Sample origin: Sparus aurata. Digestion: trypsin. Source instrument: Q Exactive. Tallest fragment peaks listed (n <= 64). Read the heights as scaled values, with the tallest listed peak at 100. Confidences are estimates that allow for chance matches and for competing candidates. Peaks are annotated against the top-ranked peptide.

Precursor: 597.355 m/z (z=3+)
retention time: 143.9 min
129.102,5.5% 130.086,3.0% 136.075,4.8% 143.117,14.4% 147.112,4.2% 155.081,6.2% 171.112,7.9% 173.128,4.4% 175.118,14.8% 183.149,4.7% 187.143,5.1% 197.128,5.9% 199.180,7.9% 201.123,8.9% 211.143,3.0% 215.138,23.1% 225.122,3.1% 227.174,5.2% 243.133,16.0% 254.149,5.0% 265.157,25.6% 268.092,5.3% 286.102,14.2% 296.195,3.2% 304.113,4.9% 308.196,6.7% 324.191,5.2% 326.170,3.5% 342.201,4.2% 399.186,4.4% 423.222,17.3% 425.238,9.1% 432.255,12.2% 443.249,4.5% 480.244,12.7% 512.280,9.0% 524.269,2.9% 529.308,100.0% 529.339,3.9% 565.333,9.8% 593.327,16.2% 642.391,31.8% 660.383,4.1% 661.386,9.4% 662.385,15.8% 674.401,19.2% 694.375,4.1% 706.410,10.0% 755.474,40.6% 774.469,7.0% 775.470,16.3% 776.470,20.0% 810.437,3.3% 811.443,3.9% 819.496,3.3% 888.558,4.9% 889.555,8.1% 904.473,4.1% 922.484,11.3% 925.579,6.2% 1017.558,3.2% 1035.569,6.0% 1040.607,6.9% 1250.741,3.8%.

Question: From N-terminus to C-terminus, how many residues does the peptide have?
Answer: 17 residues in total.

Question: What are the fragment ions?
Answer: 175.118 [y1], 432.255 [y4], 529.308 [y5], 265.157 [y5++], 642.391 [y6], 755.474 [y7], 925.579 [y9], 1040.607 [y10], 1250.741 [y12], 674.401 [y13++], 243.133 [b2], 342.201 [b3], 443.249 [b4], 922.484 [b9], 1035.569 [b10], 512.280 [y5-NH3], 225.122 [b2-H2O], 324.191 [b3-H2O], 425.238 [b4-H2O], 904.473 [b9-H2O], 1017.558 [b10-H2O], 215.138 [a2], 143.117 [int(GI-CO)], 155.081 [int(PG)], 171.112 [int(GI)], 173.128 [int(VT-CO)], 183.149 [int(PL-CO)], 199.180 [int(II-CO)], 201.123 [int(VT)], 211.143 [int(PL)], 227.174 [int(II)], 254.149 [int(PGV)], 308.196 [int(PPL)], 326.170 [int(PLD)], 423.222 [int(PPLD)], 480.244 [int(PPLDG)], 593.327 [int(PPLDGI)]

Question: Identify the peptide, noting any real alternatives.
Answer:
1. ELVTPPLDGIILPGVTR [99%]

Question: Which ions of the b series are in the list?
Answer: b2, b3, b4, b9 and b10.